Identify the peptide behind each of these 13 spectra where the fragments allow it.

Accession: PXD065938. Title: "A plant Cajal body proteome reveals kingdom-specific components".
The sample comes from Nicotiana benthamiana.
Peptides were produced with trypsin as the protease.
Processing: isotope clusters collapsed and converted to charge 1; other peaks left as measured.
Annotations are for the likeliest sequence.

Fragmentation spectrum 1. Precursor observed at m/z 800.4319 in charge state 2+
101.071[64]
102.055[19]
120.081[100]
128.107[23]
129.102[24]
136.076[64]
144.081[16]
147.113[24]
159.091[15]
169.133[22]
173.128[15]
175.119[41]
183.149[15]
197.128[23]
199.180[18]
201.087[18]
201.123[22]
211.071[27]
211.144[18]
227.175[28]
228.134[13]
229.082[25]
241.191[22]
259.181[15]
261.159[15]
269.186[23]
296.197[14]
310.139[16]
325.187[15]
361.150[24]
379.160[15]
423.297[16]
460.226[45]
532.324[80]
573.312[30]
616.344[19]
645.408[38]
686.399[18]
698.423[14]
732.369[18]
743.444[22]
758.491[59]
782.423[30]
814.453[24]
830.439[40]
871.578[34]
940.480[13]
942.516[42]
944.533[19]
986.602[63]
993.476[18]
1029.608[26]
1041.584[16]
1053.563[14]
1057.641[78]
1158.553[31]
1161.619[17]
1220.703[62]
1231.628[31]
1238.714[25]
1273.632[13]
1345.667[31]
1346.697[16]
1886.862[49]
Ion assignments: y1 175.12, y4 532.32, y5 645.41, y6 758.49, y7 871.58, y8 986.60, y9 1057.64, y10 1220.70, b3 379.16, b3-H2O 361.15, Q immonium 101.07, F immonium 120.08, Y immonium 136.08
Ranked matches:
1. YSQYADILLPLFR with an M+1 precursor (secure)

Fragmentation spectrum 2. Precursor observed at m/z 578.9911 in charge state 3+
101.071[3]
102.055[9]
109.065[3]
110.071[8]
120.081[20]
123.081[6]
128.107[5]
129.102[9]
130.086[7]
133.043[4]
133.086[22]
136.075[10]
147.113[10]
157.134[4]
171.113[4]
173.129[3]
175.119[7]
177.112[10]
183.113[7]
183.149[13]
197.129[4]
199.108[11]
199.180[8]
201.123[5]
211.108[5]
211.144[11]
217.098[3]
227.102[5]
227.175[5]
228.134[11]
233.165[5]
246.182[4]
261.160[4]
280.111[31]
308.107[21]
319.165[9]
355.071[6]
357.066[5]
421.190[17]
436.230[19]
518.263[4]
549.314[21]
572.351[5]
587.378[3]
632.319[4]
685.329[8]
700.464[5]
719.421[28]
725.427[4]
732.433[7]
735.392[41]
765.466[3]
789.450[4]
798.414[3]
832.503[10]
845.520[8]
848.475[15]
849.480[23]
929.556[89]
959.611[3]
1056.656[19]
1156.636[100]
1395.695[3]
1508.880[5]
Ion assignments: y1 147.11, y2 246.18, y5 587.38, y6 700.46, y13 1508.88, b2 227.10, b9^2 518.26, b11^2 632.32, y1-H2O 129.10, y1-NH3 130.09, a2 199.11, Q immonium 101.07, E immonium 102.06, H immonium 110.07
Ranked matches:
1. (+26.02)-EATVHTQELLDLLVK (uncertain)

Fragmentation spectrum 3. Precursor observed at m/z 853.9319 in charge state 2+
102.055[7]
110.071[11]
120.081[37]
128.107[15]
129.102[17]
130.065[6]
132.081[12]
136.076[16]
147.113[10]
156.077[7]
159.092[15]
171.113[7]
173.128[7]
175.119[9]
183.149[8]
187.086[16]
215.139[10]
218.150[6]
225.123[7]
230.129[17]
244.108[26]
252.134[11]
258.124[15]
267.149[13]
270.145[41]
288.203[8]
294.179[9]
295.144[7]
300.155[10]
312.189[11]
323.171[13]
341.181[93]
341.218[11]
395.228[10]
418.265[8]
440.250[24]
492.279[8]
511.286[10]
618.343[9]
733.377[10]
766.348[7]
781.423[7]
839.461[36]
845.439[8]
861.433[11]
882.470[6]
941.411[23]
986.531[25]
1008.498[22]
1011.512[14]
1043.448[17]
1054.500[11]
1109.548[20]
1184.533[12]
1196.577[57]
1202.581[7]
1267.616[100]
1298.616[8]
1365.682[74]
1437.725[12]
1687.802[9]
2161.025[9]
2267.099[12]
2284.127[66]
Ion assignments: y1 147.11, y2 218.15, y4 418.27, y6 618.34, y7 733.38, y8 861.43, y9 1008.50, y10 1109.55, y11 1196.58, y12 1267.62, y14 1437.73, b2 270.15, b3 341.18, b4 440.25, b5 511.29, y1-H2O 129.10, b2-H2O 252.13, b3-H2O 323.17, a1 128.11, internal AV 171.11, E immonium 102.06, F immonium 120.08
Ranked matches:
1. (+42.01)-LNAVASTFQDAESIAK (favoured)

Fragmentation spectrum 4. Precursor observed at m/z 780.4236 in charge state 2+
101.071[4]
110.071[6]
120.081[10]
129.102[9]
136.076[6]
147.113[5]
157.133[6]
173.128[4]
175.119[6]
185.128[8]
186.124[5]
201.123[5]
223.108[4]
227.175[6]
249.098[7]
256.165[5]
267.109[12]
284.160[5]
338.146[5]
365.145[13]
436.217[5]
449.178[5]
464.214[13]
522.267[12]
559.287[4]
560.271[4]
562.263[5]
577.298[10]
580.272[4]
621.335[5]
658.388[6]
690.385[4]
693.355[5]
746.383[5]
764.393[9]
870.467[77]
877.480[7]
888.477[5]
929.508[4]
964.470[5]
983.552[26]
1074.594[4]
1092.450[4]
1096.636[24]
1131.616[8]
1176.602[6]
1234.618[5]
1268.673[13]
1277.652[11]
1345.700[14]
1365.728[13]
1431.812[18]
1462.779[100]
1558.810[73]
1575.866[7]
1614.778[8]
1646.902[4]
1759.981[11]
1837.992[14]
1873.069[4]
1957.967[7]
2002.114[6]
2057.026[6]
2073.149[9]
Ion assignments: y1 175.12, y6 658.39, y8 870.47, y9 983.55, y10 1096.64, b3 365.15, b4 464.21, b5 577.30, b6 690.39, b5-H2O 559.29, b5-NH3 560.27, a2 223.11, a4 436.22, Y immonium 136.08
Ranked matches:
1. SYNVLIPDQ(+0.98)GIALR (favoured)

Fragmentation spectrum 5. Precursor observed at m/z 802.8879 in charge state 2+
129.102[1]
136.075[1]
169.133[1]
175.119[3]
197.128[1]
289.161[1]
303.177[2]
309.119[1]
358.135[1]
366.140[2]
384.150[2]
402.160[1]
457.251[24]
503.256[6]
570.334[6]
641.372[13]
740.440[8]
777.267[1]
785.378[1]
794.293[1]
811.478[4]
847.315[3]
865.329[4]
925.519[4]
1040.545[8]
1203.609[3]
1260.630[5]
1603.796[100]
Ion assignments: y1 175.12, y3 289.16, y5 457.25, y6 570.33, y7 641.37, y8 740.44, y9 811.48, y10 925.52, y11 1040.55, y12 1203.61, y13 1260.63, b5 402.16, b8 794.29, b9 865.33, b5-H2O 384.15, b8-NH3 777.27, b9-H2O 847.32, Y immonium 136.08
Ranked matches:
1. (+42.01)-GGSTGYDNAVALPAGGR (favoured)

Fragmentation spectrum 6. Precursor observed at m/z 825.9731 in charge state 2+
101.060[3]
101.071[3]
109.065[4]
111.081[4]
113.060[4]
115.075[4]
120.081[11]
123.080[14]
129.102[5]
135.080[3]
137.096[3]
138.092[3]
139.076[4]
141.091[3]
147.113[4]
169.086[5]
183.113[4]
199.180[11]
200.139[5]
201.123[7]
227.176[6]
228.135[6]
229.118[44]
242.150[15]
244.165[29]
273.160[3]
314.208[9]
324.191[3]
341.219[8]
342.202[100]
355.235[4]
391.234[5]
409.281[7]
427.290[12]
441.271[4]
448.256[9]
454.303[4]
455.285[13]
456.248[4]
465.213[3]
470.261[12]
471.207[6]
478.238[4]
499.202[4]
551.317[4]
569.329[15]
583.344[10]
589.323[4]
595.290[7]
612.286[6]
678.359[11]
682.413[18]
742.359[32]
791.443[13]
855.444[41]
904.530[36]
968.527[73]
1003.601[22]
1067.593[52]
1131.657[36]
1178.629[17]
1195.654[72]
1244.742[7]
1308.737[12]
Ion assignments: y1 147.11, y2 244.17, y3 391.23, y4 448.26, y5 595.29, y6 742.36, y7 855.44, y8 968.53, y9 1067.59, y10 1195.65, y11 1308.74, b2 229.12, b3 342.20, b4 455.29, b5 583.34, b6 682.41, y1-H2O 129.10, y6-CH4SO 678.36, y7-CH4SO 791.44, y8-CH4SO 904.53, y9-CH4SO 1003.60, y10-CH4SO 1131.66, y10-NH3 1178.63, y11-CH4SO 1244.74, b3-H2O 324.19, a2 201.12, a3 314.21, a4 427.29, internal LI-CO 199.18, internal QV-CO 200.14, internal LI 227.18, internal QV 228.14, internal IQ 242.15, internal IQV 341.22, internal LIQ 355.24, internal LIQV 454.30, internal IFM(+15.99)G 465.21, internal DLIQ 470.26, internal FM(+15.99)GF 499.20, Q immonium 101.07, F immonium 120.08
Ranked matches:
1. IDLIQVIIFM(+15.99)GFPK with an M+1 precursor (secure)

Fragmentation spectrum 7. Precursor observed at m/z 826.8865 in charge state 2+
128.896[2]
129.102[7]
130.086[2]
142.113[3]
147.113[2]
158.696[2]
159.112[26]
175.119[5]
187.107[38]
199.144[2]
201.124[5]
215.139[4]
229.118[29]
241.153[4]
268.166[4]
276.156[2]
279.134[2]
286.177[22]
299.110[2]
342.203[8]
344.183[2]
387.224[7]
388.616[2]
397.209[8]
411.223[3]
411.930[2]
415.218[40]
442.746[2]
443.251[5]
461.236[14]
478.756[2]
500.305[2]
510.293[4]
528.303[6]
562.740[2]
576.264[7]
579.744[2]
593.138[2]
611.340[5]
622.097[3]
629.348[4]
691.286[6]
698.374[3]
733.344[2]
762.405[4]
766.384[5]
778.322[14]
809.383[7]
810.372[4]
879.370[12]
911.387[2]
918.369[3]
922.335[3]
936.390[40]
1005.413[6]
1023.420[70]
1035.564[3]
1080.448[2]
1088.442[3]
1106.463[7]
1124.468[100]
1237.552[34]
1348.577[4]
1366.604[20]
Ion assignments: y1 147.11, y2 276.16, y4 461.24, y5 576.26, y6 691.29, y7 778.32, y8 879.37, y9 936.39, y10 1023.42, y11 1124.47, y11^2 562.74, y12 1237.55, y13 1366.60, y14^2 733.34, b2 187.11, b3 286.18, b4 415.22, b5 528.30, b6 629.35, y1-H2O 129.10, y1-NH3 130.09, y9-H2O 918.37, y10-H2O 1005.41, y11-H2O 1106.46, y13-H2O 1348.58, b3-H2O 268.17, b4-H2O 397.21, b5-H2O 510.29, b6-H2O 611.34, b7-H2O 698.37, a2 159.11, a4 387.22, a5 500.31, internal VV 199.14, internal VE-CO 201.12, internal LT 215.14, internal VE 229.12, internal VEL 342.20, internal ELT 344.18, internal VELT 443.25
Ranked matches:
1. SVVELTSGTSDDGQEK with an M+1 precursor (secure)

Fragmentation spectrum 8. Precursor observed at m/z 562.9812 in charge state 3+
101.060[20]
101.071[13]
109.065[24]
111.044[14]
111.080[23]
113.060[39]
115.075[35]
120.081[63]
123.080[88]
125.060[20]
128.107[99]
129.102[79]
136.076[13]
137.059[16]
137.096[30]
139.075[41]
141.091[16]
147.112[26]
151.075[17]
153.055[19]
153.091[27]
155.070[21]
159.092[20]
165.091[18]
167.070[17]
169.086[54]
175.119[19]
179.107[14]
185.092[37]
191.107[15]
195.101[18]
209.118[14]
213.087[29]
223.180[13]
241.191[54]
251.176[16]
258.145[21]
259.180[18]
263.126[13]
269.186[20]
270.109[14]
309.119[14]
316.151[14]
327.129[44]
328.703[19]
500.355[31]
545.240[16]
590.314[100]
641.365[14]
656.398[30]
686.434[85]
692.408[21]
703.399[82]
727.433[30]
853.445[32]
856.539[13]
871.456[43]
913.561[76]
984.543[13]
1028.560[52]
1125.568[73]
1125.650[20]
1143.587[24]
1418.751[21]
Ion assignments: y1 147.11, y5 590.31, y6 703.40, y9 1028.56, y10 1143.59, y12 1418.75, b2 269.19, b7 871.46, b8 984.54, y1-H2O 129.10, y2-NH3 258.15, y10-H2O 1125.57, b2-H2O 251.18, b5-H2O 641.37, b7-H2O 853.45, a1 128.11, a2 241.19, internal LSD 316.15, Q immonium 101.07, F immonium 120.08
Ranked matches:
1. (+42.01)-LLFKDPDILSDLQK (probable)

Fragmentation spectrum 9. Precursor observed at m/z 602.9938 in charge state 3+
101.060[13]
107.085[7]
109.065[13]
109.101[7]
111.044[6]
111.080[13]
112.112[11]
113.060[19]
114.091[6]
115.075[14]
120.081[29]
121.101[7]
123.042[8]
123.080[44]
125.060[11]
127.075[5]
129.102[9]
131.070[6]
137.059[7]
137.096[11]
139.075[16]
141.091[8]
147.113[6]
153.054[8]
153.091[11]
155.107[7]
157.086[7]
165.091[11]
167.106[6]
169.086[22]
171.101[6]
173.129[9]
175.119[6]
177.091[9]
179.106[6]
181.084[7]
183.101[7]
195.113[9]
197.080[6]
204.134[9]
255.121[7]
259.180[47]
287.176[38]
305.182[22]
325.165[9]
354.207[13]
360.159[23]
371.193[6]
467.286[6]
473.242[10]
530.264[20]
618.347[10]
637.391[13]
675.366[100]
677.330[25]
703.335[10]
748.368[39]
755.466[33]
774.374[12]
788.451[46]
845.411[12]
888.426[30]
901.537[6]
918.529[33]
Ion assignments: y1 147.11, y2 204.13, y3 305.18, y6 618.35, y7 675.37, y8 788.45, y9 901.54, b3 360.16, b4 473.24, b5 530.26, b6 677.33, b7 748.37, y1-H2O 129.10, b2-H2O 195.11, b9-H2O 888.43, a1 114.09, internal LGEA 371.19, F immonium 120.08
Ranked matches:
1. (+42.01)-VAM(+15.99)IGFAASLLGEAITGK (probable)

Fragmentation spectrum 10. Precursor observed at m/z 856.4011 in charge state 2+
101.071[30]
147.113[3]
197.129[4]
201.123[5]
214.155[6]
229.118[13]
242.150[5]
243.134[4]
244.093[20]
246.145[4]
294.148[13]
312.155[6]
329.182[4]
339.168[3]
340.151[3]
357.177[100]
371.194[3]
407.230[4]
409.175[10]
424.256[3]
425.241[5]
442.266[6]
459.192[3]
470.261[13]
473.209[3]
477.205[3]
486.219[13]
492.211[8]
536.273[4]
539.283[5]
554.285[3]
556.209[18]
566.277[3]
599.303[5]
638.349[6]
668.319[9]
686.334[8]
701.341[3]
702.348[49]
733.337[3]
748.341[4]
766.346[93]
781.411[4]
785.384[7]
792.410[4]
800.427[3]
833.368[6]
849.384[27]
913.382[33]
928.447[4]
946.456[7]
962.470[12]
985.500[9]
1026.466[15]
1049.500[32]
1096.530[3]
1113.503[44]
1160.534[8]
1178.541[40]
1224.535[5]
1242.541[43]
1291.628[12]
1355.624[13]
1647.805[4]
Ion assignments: y1 147.11, y4 556.21, y6 766.35, y7 913.38, y8 1026.47, y9 1113.50, y10 1242.54, y11 1355.62, b2 229.12, b3 357.18, b4 470.26, b5 599.30, b6 686.33, b8 946.46, y6-H2O 748.34, y7-CH4SO 849.38, y8-CH4SO 962.47, y9-CH4SO 1049.50, y10-CH4SO 1178.54, y10-H2O 1224.54, y11-CH4SO 1291.63, y12-H2O^2 733.34, b3-H2O 339.17, b3-NH3 340.15, b6-H2O 668.32, b7-H2O 781.41, b8-H2O 928.45, a2 201.12, a3 329.18, a4 442.27, internal QI-CO 214.16, internal QI 242.15, internal IE 243.13, internal DQ 244.09, internal QIE 371.19, internal ESLM(+15.99) 477.21, internal DQIE 486.22, Q immonium 101.07
Ranked matches:
1. IDQIESLM(+15.99)PIMDM(+31.99)K (uncertain)
2. IDQIESLM(+15.99)PIM(+31.99)DMK (outside chance)
The site of the modification is ambiguous.

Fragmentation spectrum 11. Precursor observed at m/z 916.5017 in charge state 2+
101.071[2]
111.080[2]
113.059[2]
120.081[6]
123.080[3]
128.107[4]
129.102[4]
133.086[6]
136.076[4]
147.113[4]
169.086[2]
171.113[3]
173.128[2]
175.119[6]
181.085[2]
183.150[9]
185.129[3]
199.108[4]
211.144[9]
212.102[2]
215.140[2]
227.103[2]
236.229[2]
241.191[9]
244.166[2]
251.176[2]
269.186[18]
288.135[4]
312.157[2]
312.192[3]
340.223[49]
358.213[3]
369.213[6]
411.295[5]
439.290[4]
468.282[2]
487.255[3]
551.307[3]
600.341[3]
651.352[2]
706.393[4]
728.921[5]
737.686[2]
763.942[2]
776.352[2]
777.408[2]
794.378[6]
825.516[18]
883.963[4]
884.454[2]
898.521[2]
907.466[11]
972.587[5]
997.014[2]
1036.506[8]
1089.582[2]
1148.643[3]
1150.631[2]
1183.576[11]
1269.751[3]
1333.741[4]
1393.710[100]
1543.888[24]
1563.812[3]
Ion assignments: y1 175.12, y6 794.38, y7 907.47, y8 1036.51, y9 1183.58, y11 1393.71, y13 1563.81, b2 269.19, b3 340.22, b4 439.29, b2-H2O 251.18, a1 128.11, a2 241.19, a4 411.30, internal AV 171.11, internal PL-CO 183.15, internal LA 185.13, internal PL 211.14, internal PLF 358.21, internal PLFE 487.26, internal PLFEL 600.34, Q immonium 101.07, F immonium 120.08, Y immonium 136.08
Ranked matches:
1. (+42.01)-LLAVPLFELYDNVQR (probable)

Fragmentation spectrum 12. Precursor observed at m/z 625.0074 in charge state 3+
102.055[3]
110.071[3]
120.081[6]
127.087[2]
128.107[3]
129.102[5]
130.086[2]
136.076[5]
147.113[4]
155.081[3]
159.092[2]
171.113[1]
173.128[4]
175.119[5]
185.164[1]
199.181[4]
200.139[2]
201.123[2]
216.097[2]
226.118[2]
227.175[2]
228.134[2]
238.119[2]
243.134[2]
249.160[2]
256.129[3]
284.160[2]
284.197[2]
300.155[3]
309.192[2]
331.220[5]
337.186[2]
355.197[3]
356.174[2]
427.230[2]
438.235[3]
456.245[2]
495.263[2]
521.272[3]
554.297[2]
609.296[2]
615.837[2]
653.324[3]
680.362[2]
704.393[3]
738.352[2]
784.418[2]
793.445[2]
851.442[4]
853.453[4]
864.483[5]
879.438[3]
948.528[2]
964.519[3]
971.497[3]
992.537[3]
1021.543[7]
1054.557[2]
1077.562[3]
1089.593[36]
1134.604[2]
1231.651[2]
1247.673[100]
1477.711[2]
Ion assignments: y1 147.11, y5 680.36, y6 793.45, y7 864.48, y8 992.54, y9 1089.59, b2 155.08, b3 256.13, b4 355.20, b5 456.25, b8 784.42, y1-H2O 129.10, y1-NH3 130.09, b3-H2O 238.12, b4-H2O 337.19, b5-H2O 438.24, b7-H2O 653.32, a2 127.09, a3 228.13, E immonium 102.06, F immonium 120.08
Ranked matches:
1. (+26.02)-AGTVTTNIPQAIEEFKK (probable)

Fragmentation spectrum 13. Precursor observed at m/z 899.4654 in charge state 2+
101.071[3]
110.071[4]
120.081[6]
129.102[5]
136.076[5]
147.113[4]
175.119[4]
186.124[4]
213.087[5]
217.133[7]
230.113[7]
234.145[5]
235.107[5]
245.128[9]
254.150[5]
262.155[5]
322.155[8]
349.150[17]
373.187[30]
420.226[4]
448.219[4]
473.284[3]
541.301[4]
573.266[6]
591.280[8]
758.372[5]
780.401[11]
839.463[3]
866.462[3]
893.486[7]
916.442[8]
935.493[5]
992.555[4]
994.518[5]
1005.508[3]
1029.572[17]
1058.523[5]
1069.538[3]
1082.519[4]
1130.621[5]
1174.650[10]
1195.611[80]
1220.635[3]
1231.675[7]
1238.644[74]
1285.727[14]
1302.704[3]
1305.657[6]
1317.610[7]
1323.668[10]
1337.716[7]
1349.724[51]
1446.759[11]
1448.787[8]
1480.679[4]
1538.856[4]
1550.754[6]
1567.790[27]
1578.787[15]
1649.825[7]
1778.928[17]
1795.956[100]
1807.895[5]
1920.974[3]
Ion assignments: y1 175.12, y8 780.40, y9 893.49, y10 992.56, y13 1349.72, y14 1448.79, b2 235.11, b3 349.15, b4 448.22, y13-CH4SO 1285.73, a4 420.23, F immonium 120.08, Y immonium 136.08
Ranked matches:
1. SFNVPLM(+15.99)VLGGGGYTIR with an M+1 precursor (uncertain)